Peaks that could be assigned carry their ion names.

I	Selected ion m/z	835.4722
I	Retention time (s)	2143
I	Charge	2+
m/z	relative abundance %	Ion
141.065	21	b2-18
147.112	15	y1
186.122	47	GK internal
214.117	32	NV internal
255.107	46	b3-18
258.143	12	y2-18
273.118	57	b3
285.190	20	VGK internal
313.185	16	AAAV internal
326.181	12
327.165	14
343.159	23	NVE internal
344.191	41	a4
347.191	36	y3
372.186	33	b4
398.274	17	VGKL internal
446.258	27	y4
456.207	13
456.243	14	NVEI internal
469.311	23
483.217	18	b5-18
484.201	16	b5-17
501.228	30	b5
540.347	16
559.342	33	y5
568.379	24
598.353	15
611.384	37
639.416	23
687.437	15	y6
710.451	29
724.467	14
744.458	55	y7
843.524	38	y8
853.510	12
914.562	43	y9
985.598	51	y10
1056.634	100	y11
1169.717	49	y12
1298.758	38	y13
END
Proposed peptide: GTNVEIAAAVGKLVAEK
Confidence: confident, 99%
PTMs: none | Chemical formula: C73H128N20O24 | Theoretical neutral mass: 1668.9410 Da | Cleavages seen: 13 of 16 | Protein: Large ribosomal subunit protein uL18 (rplR, A5FN05) | Position in protein: 64-80 | Residues whose order the peaks leave open: G1-N3, A15-E16

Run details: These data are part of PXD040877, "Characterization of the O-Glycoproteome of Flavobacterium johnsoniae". Sample organism: Flavobacterium johnsoniae UW101. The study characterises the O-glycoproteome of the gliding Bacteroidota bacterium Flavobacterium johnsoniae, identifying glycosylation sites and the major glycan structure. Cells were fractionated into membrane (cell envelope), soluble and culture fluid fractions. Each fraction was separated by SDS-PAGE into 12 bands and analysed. Protease used: trypsin. Acquisition was done on Orbitrap Fusion Lumos.